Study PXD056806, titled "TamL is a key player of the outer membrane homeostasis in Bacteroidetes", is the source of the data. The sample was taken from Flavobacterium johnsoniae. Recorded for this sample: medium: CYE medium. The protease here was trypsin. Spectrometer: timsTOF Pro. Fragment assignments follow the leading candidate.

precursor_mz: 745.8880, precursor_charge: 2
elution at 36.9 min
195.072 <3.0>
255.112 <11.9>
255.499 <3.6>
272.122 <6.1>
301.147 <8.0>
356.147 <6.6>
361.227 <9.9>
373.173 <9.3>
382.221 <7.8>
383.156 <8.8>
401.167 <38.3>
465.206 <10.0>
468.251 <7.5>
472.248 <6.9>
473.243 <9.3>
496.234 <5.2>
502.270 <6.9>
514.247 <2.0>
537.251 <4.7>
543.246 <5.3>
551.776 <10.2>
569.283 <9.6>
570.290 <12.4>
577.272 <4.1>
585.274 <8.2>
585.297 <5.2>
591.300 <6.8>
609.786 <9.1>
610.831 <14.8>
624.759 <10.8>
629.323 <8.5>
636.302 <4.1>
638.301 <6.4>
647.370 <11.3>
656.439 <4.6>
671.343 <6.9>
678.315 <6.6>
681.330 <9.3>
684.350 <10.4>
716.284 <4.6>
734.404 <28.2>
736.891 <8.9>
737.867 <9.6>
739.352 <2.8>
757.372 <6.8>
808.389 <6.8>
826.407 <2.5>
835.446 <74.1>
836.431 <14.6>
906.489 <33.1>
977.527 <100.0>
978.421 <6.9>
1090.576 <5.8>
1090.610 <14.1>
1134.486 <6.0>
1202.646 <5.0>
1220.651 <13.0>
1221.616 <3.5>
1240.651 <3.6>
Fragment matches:
  977.527 y10
  1090.610 y11 +L
  272.122 b3 +GVD
  401.167 b4 +E
  514.247 b5 +L
  383.156 b4-H2O
  373.173 a4
Potential peptides:
- GVDELTSSLIGNGTK (confidence 60%)